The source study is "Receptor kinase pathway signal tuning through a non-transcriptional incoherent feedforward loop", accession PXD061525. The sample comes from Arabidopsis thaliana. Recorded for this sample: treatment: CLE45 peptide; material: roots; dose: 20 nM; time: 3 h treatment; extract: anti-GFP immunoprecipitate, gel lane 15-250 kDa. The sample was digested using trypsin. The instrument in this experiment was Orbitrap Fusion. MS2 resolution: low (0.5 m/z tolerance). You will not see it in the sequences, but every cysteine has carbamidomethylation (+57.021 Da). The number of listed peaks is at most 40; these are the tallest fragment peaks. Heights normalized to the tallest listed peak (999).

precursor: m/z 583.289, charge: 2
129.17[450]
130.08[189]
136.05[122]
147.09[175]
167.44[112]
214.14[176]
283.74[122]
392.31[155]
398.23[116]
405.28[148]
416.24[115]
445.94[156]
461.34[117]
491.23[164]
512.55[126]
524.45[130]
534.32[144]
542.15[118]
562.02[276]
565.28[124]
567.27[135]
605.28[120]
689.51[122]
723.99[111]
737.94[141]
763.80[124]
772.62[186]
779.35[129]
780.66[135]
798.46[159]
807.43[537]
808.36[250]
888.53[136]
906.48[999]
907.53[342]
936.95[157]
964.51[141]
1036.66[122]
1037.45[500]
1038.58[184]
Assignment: KMVGGSDVGGMK (0.99)
Molecular formula: C47H84N14O16S2; Protein: Probable cinnamyl alcohol dehydrogenase 9 (CAD9, P42734); Position in protein: 296-307; Measured neutral mass: 1164.563 Da; Order not shown by the fragments: G5-D7
Peak annotations:
129.17[450] <y1-H2O>
130.08[189] <?>
136.05[122] <?>
147.09[175] <y1>
167.44[112] <?>
214.14[176] <?>
283.74[122] <?>
392.31[155] <y4>
398.23[116] <b4-H2O>
405.28[148] <?>
416.24[115] <b4>
445.94[156] <?>
461.34[117] <?>
491.23[164] <y5>
512.55[126] <?>
524.45[130] <?>
534.32[144] <?>
542.15[118] <?>
562.02[276] <?>
565.28[124] <?>
567.27[135] <?>
605.28[120] <?>
689.51[122] <?>
723.99[111] <?>
737.94[141] <?>
763.80[124] <?>
772.62[186] <?>
779.35[129] <?>
780.66[135] <?>
798.46[159] <?>
807.43[537] <y9>
808.36[250] <y9 isotope>
888.53[136] <b10>
906.48[999] <y10>
907.53[342] <y10 isotope>
936.95[157] <?>
964.51[141] <?>
1036.66[122] <?>
1037.45[500] <y11>
1038.58[184] <y11 isotope>